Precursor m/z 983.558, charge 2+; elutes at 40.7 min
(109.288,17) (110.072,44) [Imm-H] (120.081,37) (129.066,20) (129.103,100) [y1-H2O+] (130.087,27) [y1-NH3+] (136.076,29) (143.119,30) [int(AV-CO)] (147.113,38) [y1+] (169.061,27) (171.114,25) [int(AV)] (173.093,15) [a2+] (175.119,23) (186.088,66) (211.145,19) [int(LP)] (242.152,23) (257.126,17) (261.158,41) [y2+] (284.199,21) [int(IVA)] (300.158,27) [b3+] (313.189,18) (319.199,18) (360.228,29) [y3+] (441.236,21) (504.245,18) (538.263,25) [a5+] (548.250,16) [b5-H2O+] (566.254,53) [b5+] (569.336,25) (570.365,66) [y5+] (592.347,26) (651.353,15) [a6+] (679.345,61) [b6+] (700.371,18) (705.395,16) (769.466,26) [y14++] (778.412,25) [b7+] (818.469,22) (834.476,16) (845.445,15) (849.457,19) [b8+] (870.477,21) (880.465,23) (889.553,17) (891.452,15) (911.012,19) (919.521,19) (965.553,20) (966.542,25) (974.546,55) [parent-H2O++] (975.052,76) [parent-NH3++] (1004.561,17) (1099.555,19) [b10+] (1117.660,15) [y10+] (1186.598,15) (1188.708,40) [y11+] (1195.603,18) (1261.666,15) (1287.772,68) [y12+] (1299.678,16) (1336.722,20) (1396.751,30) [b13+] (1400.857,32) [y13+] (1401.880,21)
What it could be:
- EAVEHIVALDAILPIVNK with a sodium ion in place of a proton (+21.982 Da); the site is not settled (0.90)
From protein: Phosphate-binding protein (pstS, Q728X5) | Residues: 96-113

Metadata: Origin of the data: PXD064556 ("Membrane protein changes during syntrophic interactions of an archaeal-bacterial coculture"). Species in the dataset: Nitratidesulfovibrio vulgaris str. Hildenborough and Methanococcus maripaludis S2. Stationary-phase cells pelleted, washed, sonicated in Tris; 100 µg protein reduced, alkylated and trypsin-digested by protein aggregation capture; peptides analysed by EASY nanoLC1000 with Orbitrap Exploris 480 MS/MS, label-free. Sample conditions: material: whole cells; medium: CCMA medium, anaerobic, 37 °C; time: stationary phase. Protein cleavage by trypsin. Tandem mass spectra were obtained on Orbitrap Exploris 480 by means of HCD fragmentation.